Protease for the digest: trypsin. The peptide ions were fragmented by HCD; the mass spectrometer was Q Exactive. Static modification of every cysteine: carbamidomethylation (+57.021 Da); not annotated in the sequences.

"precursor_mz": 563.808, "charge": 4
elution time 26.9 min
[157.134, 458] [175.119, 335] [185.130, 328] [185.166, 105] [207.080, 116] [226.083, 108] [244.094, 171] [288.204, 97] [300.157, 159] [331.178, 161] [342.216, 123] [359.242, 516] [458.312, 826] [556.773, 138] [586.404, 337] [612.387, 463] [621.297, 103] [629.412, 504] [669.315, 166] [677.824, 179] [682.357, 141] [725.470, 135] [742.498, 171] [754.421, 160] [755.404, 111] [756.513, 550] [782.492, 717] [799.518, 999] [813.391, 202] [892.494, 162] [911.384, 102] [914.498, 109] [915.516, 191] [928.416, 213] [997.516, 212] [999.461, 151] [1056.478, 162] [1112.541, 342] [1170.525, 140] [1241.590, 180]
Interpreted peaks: [(175.119, "y1+"), (288.204, "y2+"), (359.242, "y3+"), (458.312, "y4+"), (629.412, "y5+"), (742.498, "y6+"), (799.518, "y7+"), (185.130, "b2+"), (300.157, "b3+"), (754.421, "b7+"), (997.516, "b9+"), (1112.541, "b10+"), (556.773, "b10++"), (677.824, "b12++"), (342.216, "y3-NH3+"), (612.387, "y5-NH3+"), (725.470, "y6-NH3+"), (782.492, "y7-NH3+"), (669.315, "b12-NH3++"), (157.134, "a2+"), (226.083, "internal NE-H2O"), (244.094, "internal NE")]
Rank 1: LADLRGQNEDQNVGIK[+43.0058]VALR (0.90)
Mods: carbamylation on K16
Elemental formula: C94H162N32O32
Calculated monoisotopic mass: 2251.2033 Da
Matched intensity: 69%
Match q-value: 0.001
Observed mass: 2251.203 Da
Order not fixed by the main ion series: L1-A2, L4-Q7, N8-E9, Q11-N12